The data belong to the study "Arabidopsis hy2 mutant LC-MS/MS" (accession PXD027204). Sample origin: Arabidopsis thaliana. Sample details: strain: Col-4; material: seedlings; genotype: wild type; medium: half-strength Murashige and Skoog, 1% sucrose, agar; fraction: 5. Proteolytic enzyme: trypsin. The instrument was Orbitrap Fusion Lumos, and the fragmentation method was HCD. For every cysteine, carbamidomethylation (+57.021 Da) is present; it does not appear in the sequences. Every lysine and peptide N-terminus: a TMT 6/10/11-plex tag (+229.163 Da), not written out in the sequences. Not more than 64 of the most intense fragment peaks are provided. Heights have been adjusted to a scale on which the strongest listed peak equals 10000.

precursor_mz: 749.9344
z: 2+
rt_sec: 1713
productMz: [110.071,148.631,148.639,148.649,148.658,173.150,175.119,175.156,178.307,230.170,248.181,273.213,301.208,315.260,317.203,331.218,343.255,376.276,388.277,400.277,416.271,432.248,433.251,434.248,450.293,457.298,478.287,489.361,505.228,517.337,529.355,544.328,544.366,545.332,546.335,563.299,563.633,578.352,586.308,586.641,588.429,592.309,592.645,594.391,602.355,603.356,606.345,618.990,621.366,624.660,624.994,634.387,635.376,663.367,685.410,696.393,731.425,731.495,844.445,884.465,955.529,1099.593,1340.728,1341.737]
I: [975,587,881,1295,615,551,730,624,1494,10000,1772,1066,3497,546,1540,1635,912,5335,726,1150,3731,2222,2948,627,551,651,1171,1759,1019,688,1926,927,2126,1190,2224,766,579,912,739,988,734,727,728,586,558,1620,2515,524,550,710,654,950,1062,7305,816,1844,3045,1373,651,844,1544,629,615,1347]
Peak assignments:
230.170 → tag ion
376.276 → y1+
301.208 → b1+
544.366 → y3+
400.277 → b2+
273.213 → a1+
544.328 → b4+
884.465 → b7+
457.298 → b3+
1099.593 → y9+
Best hit: AVGSPENAPAK (99%)
Calculated monoisotopic mass: 1497.8557 Da | Mass error: -1.0 ppm | Intensity explained: 27% | Cleavage: one end was not made by the enzyme